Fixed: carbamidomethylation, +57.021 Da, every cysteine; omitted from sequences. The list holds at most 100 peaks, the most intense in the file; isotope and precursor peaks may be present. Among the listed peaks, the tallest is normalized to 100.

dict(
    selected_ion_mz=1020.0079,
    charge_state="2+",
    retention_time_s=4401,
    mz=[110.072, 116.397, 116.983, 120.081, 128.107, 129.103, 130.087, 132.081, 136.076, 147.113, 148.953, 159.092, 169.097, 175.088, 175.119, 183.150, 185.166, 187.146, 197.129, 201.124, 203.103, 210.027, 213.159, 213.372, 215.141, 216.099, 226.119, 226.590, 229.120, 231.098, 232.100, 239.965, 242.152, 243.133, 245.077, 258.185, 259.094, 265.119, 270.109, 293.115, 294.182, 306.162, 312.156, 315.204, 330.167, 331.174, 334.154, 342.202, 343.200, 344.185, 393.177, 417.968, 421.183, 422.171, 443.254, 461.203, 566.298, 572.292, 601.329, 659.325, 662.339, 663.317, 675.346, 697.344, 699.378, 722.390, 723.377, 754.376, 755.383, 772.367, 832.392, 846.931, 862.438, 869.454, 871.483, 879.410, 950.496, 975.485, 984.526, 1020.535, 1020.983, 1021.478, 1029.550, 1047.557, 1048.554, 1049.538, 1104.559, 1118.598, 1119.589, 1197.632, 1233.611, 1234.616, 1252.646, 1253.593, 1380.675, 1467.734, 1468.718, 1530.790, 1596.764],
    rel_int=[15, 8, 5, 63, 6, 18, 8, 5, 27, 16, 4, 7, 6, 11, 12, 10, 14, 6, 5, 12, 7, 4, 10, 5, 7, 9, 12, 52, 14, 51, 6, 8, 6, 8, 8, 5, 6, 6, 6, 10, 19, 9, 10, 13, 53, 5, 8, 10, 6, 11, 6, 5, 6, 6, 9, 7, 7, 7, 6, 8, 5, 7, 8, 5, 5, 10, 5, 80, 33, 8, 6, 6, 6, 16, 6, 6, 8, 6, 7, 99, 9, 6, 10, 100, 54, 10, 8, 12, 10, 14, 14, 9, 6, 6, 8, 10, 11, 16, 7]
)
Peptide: TEVLESFDAPPVPSFEFK (confidence 99%)
Modified residues: none | Formula: C96H139N19O30 | Monoisotopic mass: 2037.9935 Da | Mass error: +3.8 ppm | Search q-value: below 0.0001 | Stretches of unproven order: T1-E2, P11-V12, P13-E16
Annotation: 120.081 immonium F, 129.103 y1-18, 130.087 y1-17, 147.113 y1, 169.097 internal AP, 185.166 internal VL-28, 197.129 internal PV, 201.124 internal EV-28, 203.103 a2, 213.159 internal VL, 215.141 internal LE-28, 229.120 internal EV, 231.098 b2, 232.100 b2+i, 243.133 internal LE, 294.182 y2, 312.156 b3-18, 330.167 b3, 331.174 b3+i, 342.202 internal EVL, 443.254 b4, 461.203 internal PSFE, 572.292 b5, 659.325 b6, 754.376 y6, 755.383 y6+i, 846.931 y15-17^2, 950.496 y8, 1029.550 y9-18, 1047.557 y9, 1048.554 y9+i, 1118.598 y10, 1233.611 y11, 1234.616 y11+i, 1380.675 y12, 1467.734 y13, 1596.764 y14

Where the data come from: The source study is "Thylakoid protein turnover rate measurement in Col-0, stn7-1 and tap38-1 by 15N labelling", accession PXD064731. Sample from Arabidopsis thaliana. Digestion enzyme: trypsin. Note that the data were acquired on Orbitrap Exploris 240 with HCD fragmentation.